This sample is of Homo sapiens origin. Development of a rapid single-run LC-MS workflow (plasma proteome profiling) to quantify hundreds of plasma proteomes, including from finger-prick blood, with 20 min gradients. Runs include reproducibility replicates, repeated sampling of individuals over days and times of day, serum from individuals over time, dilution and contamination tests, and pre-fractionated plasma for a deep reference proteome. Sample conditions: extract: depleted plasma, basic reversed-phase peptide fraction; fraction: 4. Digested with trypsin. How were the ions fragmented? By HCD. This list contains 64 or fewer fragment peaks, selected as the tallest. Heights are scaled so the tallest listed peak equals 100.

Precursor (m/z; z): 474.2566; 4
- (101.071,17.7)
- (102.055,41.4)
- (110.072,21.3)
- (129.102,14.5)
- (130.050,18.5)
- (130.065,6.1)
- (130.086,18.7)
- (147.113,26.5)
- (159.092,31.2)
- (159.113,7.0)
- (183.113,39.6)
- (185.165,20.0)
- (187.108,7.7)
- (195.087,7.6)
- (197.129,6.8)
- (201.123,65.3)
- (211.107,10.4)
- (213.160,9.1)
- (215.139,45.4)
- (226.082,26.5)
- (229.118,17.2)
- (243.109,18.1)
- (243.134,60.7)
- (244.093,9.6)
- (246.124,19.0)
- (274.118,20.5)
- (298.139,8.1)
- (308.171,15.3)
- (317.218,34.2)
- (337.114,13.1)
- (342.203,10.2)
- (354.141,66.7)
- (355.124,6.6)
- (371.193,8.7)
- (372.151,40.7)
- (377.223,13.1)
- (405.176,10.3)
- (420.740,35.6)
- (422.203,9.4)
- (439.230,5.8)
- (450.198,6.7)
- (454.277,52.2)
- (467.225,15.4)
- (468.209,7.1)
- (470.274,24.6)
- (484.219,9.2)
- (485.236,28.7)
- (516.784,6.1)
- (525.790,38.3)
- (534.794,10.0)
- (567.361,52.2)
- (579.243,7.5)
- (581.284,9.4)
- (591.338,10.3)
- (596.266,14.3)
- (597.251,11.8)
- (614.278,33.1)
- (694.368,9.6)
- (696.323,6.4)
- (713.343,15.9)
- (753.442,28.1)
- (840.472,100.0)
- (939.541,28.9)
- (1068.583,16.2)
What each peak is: imm(Q) (101.071) | a(1) (102.055) | imm(H) (110.072) | y(1)-H2O (129.102) | y(1)-NH3 (130.086) | y(1) (147.113) | imm(W) (159.092) | y(3)²⁺ (159.113) | int VL-CO (185.165) | int VS (187.108) | int HG (195.087) | int EV-CO (201.123) | int EV-H2O (211.107) | int VL (213.160) | int LE-CO (215.139) | b(2)-H2O (226.082) | int EV (229.118) | int NQ (243.109) | int LE (243.134) | b(2) (244.093) | int SW-CO (246.124) | int SW (274.118) | int LHG (308.171) | y(3) (317.218) | int LEV (342.203) | b(3)-H2O (354.141) | b(3)-NH3 (355.124) | int QLE (371.193) | b(3) (372.151) | y(6)²⁺ (377.223) | y(7)²⁺ (420.740) | y(4) (454.277) | b(4)-H2O (467.225) | b(4)-NH3 (468.209) | y(8)²⁺ (470.274) | b(4) (485.236) | y(9)-H2O²⁺ (525.790) | y(9)²⁺ (534.794) | y(5) (567.361) | y(10)²⁺ (591.338) | b(5)-H2O (596.266) | b(5)-NH3 (597.251) | b(5) (614.278) | b(6)-NH3 (696.323) | b(6) (713.343) | y(6) (753.442) | y(7) (840.472) | y(8) (939.541) | y(9) (1068.583)
Peptide: ENQLEVLEVSWLHGLK
Chance of being right: 0.99
Mods: none | Molecular formula: C86H136N22O26 | Mass error: -1.2 ppm | Source protein: Leucine-rich alpha-2-glycoprotein (LRG1, P02750) | Position in protein: 149-164 | Organism: Homo sapiens | Measured neutral mass: 1892.997 Da